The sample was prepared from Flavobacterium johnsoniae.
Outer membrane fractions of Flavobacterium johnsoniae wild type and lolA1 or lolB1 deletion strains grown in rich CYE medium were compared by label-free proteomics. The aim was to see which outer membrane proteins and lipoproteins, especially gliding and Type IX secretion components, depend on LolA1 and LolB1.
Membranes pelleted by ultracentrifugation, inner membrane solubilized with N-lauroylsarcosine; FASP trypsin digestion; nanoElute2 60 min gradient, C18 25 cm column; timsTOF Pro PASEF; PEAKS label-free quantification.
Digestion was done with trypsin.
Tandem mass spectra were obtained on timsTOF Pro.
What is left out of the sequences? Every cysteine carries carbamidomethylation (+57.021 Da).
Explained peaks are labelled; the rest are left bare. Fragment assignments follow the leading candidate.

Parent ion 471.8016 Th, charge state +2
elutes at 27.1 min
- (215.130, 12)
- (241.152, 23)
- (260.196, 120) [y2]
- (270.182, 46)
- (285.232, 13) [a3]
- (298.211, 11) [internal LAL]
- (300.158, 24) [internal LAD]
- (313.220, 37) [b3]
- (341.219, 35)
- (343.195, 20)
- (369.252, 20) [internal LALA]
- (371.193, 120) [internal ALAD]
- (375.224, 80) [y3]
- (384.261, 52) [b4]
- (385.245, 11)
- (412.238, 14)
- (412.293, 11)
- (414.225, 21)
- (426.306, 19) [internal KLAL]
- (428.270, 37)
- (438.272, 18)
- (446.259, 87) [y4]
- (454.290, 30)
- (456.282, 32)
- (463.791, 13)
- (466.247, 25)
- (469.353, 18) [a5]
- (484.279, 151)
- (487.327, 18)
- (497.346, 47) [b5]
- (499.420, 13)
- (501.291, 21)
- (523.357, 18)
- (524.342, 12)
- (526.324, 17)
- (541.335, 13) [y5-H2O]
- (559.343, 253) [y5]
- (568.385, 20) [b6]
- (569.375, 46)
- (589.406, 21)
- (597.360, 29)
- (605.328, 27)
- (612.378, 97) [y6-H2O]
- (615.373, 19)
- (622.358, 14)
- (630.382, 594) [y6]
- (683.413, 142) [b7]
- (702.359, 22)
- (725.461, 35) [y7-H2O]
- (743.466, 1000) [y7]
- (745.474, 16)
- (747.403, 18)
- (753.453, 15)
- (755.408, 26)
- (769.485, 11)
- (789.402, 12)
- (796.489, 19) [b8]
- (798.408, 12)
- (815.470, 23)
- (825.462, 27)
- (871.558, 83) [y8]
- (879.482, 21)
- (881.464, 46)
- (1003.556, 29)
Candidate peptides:
1) AKLALADLK [99%]
Chemical formula: C43H79N11O12; Theoretical neutral mass: 941.5910 Da; Intensity explained: 74%; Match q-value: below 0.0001; Species: Flavobacterium johnsoniae; Measured neutral mass: 941.589 Da; Stretches of unproven order: none